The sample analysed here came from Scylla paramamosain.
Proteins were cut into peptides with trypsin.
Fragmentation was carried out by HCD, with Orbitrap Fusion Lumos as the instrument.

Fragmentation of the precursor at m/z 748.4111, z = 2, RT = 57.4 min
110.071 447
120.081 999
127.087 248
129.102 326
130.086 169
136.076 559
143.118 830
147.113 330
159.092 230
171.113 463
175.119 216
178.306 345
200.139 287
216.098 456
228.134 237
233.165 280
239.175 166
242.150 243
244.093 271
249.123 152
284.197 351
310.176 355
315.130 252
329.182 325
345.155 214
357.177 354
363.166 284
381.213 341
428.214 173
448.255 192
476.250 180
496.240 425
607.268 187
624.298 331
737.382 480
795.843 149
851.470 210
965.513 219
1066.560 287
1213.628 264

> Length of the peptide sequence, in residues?
Peptide length = 13 residues.

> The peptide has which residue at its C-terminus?
Lysine [K].

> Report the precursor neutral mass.
1494.808 Da, calculated as (m/z − 1.00728) × 2.

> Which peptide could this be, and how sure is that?
GLIFTNILQDAYK
Certainty: 99%

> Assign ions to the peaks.
120.08: immonium F; 129.10: y1-H2O; 130.09: y1-NH3; 136.08: immonium Y; 143.12: a2; 147.11: y1; 171.11: b2; 200.14: int(NI-CO); 216.10: int(TN); 228.13: int(NI); 242.15: int(LQ); 244.09: int(QD); 249.12: int(FT); 284.20: b3; 310.18: y2; 315.13: int(QDA); 329.18: int(TNI); 345.16: int(FTN-H2O); 357.18: int(LQD); 363.17: int(FTN); 381.21: y3; 428.21: int(LQDA); 476.25: int(IFTN); 496.24: y4; 607.27: y5-NH3; 624.30: y5; 737.38: y6

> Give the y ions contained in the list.
y1, y2, y3, y4, y5 and y6.